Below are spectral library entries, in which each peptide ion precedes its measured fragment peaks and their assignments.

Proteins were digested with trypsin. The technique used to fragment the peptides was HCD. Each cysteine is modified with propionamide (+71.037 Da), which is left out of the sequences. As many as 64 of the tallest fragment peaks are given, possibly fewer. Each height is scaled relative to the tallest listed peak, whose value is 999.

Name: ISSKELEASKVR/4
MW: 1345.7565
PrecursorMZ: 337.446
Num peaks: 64
101.071 45
102.055 189 Imm-E
110.072 84
115.087 66
120.081 158
129.066 85
129.102 999
130.050 51
130.087 124
136.075 136
143.118 44
147.076 140
147.113 223
155.082 51
155.118 77
157.133 48
158.092 40 y1-17
171.113 56
173.092 42
173.128 772 a2
175.071 70
175.119 351 y1
181.097 37
183.113 77 b2-18
185.165 42
197.128 63
201.123 192 b2
215.139 119
216.133 93
228.171 43
229.117 104
232.140 38
240.134 70
243.133 47
246.181 182
258.145 73
272.171 58
274.187 206 y2
276.167 140
280.679 38 y5^2+
288.203 53
301.243 43
301.280 41
343.209 40
357.217 51
375.223 36
389.237 35
402.283 166 y3
414.198 36
432.209 68 internal SSKE
437.215 51
457.258 37 y8-18^2+
473.282 62
474.291 362
489.314 285 y4
504.275 40
545.293 68 b5
560.351 266 y5
561.290 176
674.347 46
681.347 65
689.395 131 y6
802.481 66 y7
931.520 44 y8
Estimated confidence: firm, 99%

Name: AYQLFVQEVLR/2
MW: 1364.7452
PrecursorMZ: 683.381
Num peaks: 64
98.943 26
101.071 605 Imm-Q
102.055 34 Imm-E
111.508 28
120.081 283 Imm-F
122.081 52
129.066 40
129.102 93
130.050 29
130.086 34
136.076 519 Imm-Y
143.118 31
147.076 33
147.113 54
169.098 27
173.128 41
175.119 242 y1
187.107 26
196.144 39
197.128 60
201.123 35
207.113 608 a2
211.071 27
211.144 27
214.154 111 internal QL-28
214.440 71
215.139 27
219.148 38 internal FV-28
223.108 45
224.139 43
228.098 36
228.133 34 internal VQ
235.107 326 b2
242.149 85 internal QL
247.143 28 internal FV
252.134 44
261.158 33 internal LF
288.202 93 y2
292.130 146 internal YQ
301.270 27
363.165 489 b3
372.191 63
387.272 110 y3
389.219 50 internal QLF
405.212 30 internal YQL
431.229 30
471.262 33
476.251 102 b4
516.314 129 y4
557.319 69 y9-18^2+
627.345 52 y5-17
644.260 28
644.372 373 y5
689.333 28
743.440 551 y6
758.434 28
873.459 41
890.306 36
890.509 999 y7
890.716 29
986.538 27
1003.591 693 y8
1114.616 96 y9-17
1131.654 200 y9
Estimated confidence: firm, 99%

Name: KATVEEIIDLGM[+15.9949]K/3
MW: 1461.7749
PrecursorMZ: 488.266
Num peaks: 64
102.055 270 Imm-E
120.081 999
122.081 87
129.102 552 y1-18
130.050 95
130.065 71
130.086 165 y1-17
136.076 332
141.102 56
143.118 131 internal LG-28
145.097 64
147.112 297 y1
157.134 59
159.091 58
171.113 83 internal LG
173.128 78 internal TV-28
175.120 254
183.149 63
185.165 69
187.144 53
197.129 92
199.180 119
200.140 74 b2
201.123 245 internal TV
215.139 100
219.149 137
229.118 206 internal VE
230.150 67 y2-64
231.114 118
232.113 66
235.107 303
241.081 54 internal EE-18
259.092 67 internal EE
263.102 69
272.170 80
286.139 133 internal DLG
287.171 243 y3-64
294.148 119 y2
351.168 416 y3
400.255 510 b4
412.219 60
459.209 58 internal TVEE
464.254 450 y4
503.315 64
511.286 62 b5-18
515.282 638 y5-64
517.301 66
529.299 215 b5
574.282 86
579.279 842 y5
619.351 59
628.365 382 y6-64
630.351 75
640.333 145 b6-18
641.326 55
658.340 865 b6
685.300 73
692.364 533 y6
728.362 76
741.447 55 y7-64
743.429 99 a7
753.410 85 b7-18
771.424 561 b7
999.535 71 b9
Estimated confidence: firm, 99%

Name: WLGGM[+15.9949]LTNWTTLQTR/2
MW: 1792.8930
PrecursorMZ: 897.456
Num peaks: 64
129.102 259
130.065 216
130.087 64
136.076 226
147.113 114
159.091 299 Imm-W
169.134 89
170.060 154
171.113 63 internal LG
175.119 295 y1
183.149 85
185.092 62
187.087 73
197.129 86 internal LT-18
199.181 91
200.143 180
201.123 237
211.144 58
213.086 61
215.139 83 internal LT
225.123 76
226.119 65
227.103 62
227.154 81
228.133 74 internal LGG
229.118 90
255.149 443
262.086 229 internal GGM[+15.9949]
270.108 67
272.175 999 a2
276.165 205 y2
283.143 97
296.197 63
300.170 170 b2
312.169 65
314.208 85
357.190 75 b3
375.168 110 internal LGGM[+15.9949]
385.255 63
404.225 268 y3
497.250 79 b5-64
517.309 165 y4
561.254 84 b5
618.356 312 y5
719.404 525 y6
875.470 139
889.446 76
905.482 503 y7
931.399 129
984.515 124
1002.504 59 y8-17
1019.525 589 y8
1103.543 59 y9-17
1120.574 700 y9
1159.522 67 b10-17
1233.650 372 y10
1316.685 69 y11-64
1369.640 156
1373.719 108 y12-64
1430.742 581 y13-64
1437.717 81 y12
1494.736 358 y13
1496.717 110
1543.814 72 y14-64
Estimated confidence: firm, 99%